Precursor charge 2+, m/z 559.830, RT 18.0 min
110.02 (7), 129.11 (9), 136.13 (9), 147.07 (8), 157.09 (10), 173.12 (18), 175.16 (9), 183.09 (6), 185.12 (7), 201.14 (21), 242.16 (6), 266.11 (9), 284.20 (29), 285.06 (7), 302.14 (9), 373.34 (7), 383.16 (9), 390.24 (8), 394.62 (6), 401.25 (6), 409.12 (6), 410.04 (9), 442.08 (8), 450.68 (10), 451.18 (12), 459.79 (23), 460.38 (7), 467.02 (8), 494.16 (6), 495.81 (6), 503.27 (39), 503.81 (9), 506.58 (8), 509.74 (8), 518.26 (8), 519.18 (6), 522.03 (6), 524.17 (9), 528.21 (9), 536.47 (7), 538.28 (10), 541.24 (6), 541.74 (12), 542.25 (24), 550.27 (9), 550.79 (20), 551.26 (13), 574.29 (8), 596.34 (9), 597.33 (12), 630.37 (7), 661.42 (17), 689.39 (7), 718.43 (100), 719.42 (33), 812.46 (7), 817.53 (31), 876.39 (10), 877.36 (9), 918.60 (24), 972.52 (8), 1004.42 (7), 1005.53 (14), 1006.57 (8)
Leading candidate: LSTVGSAISRK
Reliability: 99%
Mods: none | Chemical formula: C47H87N15O16 | Calculated mass: 1117.6455 Da | Share of listed intensity explained: 56% | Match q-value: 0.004 | From protein: Tumor protein D54 (TPD52L2, O43399) | Protein positions: 144-154 | Termini: one end was not made by the enzyme | Stretches of unproven order: S9-R10
Peak identities:
718.43 y7
503.27 y4
719.42 y7 isotope
817.53 y8
284.20 b3-H2O
918.60 y9
459.79 y9++
201.14 b2
550.79 p-H2O++
173.12 a2
661.42 y6
1005.53 y10
302.14 b3
383.16 b4-H2O
129.11 y1-H2O
390.24 y3
574.29 y5
972.52 b10
147.07 y1
1006.57 y10 isotope
183.09 b2-H2O
401.25 b4

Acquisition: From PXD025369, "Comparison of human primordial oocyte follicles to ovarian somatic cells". Sample from Homo sapiens. Digest: trypsin. MS2 spectra: HCD, acquired on Orbitrap Eclipse. MS2 resolution: low (0.5 m/z tolerance).